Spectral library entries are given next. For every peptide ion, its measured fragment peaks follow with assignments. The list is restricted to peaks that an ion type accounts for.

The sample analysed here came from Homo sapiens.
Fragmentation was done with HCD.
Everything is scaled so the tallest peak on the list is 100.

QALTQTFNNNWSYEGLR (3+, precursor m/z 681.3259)
120.080 | 34 (imm F)
136.075 | 43 (imm Y)
143.117 | 26 (internal GL-CO)
158.091 | 6 (y1-NH3)
159.091 | 40 (imm W)
171.111 | 13 (internal GL)
172.106 | 6 (a2)
175.118 | 18 (y1)
182.091 | 13 (b2-H2O)
187.143 | 2 (internal LT-CO)
200.102 | 8 (b2)
212.102 | 5 (internal TQ-H2O)
215.137 | 4 (internal LT)
221.127 | 6 (internal TF-CO)
229.092 | 6 (internal NN)
230.112 | 10 (internal TQ)
249.121 | 4 (internal TF)
262.117 | 3 (internal FN)
288.201 | 3 (y2)
295.175 | 5 (b3-H2O)
296.156 | 6 (b3-NH3)
313.184 | 12 (b3)
328.195 | 3 (y3-NH3)
345.222 | 37 (y3)
396.224 | 7 (b4-H2O)
397.207 | 9 (b4-NH3)
456.253 | 6 (y4-H2O)
474.264 | 25 (y4)
477.203 | 4 (internal TFNN)
524.281 | 8 (b5-H2O)
625.329 | 10 (b6-H2O)
637.326 | 48 (y5)
691.809 | 3 (y11-NH3^2)
706.342 | 5 (y6-H2O)
724.358 | 100 (y6)
772.393 | 4 (b7-H2O)
893.411 | 5 (y7-NH3)
910.435 | 32 (y7)
1007.458 | 3 (y8-NH3)
1008.459 | 4 (y8-NH3 M+1)
1024.474 | 8 (y8)
1121.487 | 5 (y9-NH3)
1138.519 | 3 (y9)
Certainty: firm

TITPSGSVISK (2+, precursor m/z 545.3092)
129.102 | 6 (y1-H2O)
130.086 | 2 (y1-NH3)
147.113 | 4 (y1)
171.112 | 2 (internal TP-CO)
185.092 | 2 (internal PS)
187.144 | 100 (a2)
199.107 | 6 (internal TP)
201.123 | 2 (internal IS)
215.139 | 62 (b2)
234.146 | 7 (y2)
316.187 | 15 (b3)
329.147 | 2 (internal PSGS)
331.162 | 1 (internal SGSV)
347.229 | 5 (y3)
387.721 | 34 (y8^2)
428.214 | 6 (internal PSGSV)
429.241 | 9 (y9-H2O^2)
438.245 | 21 (y9^2)
536.306 | 6 (parent-H2O^2)
541.296 | 10 (internal PSGSVI)
590.351 | 6 (y6)
659.373 | 2 (y7-H2O)
677.384 | 16 (y7)
756.425 | 4 (y8-H2O)
774.434 | 65 (y8)
857.480 | 2 (y9-H2O)
875.483 | 47 (y9)
Certainty: firm